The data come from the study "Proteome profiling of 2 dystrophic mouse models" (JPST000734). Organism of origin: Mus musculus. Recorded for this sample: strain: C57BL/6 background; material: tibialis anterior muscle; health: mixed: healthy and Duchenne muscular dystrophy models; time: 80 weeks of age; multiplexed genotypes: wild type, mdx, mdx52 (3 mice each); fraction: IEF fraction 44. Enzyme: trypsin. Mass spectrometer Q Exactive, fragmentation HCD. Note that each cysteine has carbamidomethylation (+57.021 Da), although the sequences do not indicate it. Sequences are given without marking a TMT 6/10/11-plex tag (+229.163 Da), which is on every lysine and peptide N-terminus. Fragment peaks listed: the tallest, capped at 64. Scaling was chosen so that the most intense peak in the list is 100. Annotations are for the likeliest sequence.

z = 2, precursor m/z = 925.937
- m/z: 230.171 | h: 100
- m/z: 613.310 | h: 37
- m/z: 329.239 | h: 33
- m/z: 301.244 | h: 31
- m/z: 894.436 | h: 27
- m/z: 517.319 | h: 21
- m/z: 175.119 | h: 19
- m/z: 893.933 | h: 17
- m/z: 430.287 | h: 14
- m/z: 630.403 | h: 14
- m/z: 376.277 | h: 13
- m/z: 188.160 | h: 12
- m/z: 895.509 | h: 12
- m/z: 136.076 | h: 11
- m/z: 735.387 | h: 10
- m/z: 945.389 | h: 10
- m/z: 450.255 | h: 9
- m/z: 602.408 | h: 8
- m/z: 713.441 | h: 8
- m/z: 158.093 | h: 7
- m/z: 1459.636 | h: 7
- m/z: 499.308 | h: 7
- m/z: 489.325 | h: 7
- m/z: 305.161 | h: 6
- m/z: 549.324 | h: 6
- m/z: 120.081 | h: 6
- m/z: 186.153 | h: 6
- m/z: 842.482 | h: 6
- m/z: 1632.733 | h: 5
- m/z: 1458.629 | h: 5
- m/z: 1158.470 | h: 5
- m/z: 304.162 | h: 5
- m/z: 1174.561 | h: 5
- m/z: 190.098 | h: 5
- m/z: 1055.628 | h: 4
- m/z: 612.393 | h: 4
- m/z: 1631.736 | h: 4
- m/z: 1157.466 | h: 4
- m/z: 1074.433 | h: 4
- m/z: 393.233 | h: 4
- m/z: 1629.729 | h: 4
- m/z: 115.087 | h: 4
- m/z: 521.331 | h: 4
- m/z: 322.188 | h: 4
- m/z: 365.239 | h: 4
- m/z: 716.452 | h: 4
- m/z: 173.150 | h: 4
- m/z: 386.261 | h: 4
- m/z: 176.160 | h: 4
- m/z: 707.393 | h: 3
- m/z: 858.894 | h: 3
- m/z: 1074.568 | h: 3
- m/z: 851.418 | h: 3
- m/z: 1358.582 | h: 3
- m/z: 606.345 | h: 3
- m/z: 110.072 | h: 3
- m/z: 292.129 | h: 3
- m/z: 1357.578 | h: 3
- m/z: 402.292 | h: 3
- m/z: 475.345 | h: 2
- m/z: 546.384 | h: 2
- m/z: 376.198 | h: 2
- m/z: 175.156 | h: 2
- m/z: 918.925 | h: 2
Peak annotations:
175.119 y1 +R
322.188 y2 +F
613.310 y4 +YQ
945.389 y7 +GCD
1074.433 y8 +E
329.239 b1 +V
430.287 b2 +T
517.319 b3 +S
630.403 b4 +L
158.093 y1-NH3
305.161 y2-NH3
1157.466 y9-CH4SO
1357.578 y11-CH4SO
1458.629 y12-CH4SO
499.308 b3-H2O
612.393 b4-H2O
713.441 b5-CH4SO
842.482 b6-CH4SO
1174.561 b9-CH4SO
301.244 a1
402.292 a2
489.325 a3
602.408 a4
893.933 precursor-CH4SO++
292.129 int YQ
120.081 imm F
136.076 imm Y
230.171 tag ion
894.436 precursor-CH4SO++ M+1
1158.470 y9-CH4SO M+1
1358.582 y11-CH4SO M+1
1459.636 y12-CH4SO M+1
Interpretation: VTSLM(+15.99)EGCDYQFR, very high, 99%
Formula: C76[13C]4H124N19[15N]O26S2 | Calculated mass: 1849.8542 Da | Cleavages seen: 9 of 12 | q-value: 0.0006 | Measured neutral mass: 1849.859 Da